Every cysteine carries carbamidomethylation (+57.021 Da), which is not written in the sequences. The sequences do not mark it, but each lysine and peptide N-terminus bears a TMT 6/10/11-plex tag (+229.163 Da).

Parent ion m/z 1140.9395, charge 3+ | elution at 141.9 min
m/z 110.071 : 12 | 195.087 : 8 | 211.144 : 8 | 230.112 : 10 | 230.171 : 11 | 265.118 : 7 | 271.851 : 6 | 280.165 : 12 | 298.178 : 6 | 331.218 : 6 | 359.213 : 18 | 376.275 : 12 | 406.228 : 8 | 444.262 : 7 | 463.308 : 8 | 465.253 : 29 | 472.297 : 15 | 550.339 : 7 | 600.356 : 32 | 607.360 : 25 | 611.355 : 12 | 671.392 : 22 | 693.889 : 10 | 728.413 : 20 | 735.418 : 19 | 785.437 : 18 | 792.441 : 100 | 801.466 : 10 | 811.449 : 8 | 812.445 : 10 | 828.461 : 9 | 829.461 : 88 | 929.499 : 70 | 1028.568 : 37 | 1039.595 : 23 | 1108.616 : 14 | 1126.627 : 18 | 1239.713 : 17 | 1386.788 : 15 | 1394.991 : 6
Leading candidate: ELQAGTPLSLFGDTYETQVIVHGQGSSK, 0.99
Molecular formula: C146[13C]8H244N36[15N]2O49 | Intensity explained: 89% | Bonds covered: 18 of 27 | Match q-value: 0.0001 | From protein: 3-hydroxyanthranilate 3,4-dioxygenase (HAAO, A0ABI7XLV2) | Protein positions: 193-220 | Species: Felis catus
Matched peaks:
m/z 792.441: y6
m/z 829.461: b6
m/z 929.499: y7
m/z 1028.568: y8
m/z 600.356: b3
m/z 465.253: y7++
m/z 607.360: y4
m/z 1039.595: b8
m/z 671.392: b4
m/z 728.413: b5
m/z 735.418: y5
m/z 1126.627: b9
m/z 359.213: b1
m/z 1239.713: b10
m/z 472.297: b2
m/z 1386.788: b11
m/z 1108.616: b9-H2O
m/z 110.071: imm. H
m/z 376.275: y1
m/z 280.165: PLS-H2O internal
m/z 230.171: cleaved tag
m/z 230.112: TQ internal
m/z 801.466: a6
m/z 463.308: y2
m/z 211.144: PL internal
m/z 811.449: b6-H2O
m/z 195.087: HG internal
m/z 265.118: TY internal
m/z 550.339: y3
m/z 331.218: a1
m/z 298.178: PLS internal

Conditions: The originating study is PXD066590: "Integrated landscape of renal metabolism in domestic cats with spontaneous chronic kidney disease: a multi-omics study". The analysed material came from Felis catus. The digesting enzyme was trypsin. What were the spectra measured on? Orbitrap Fusion Lumos.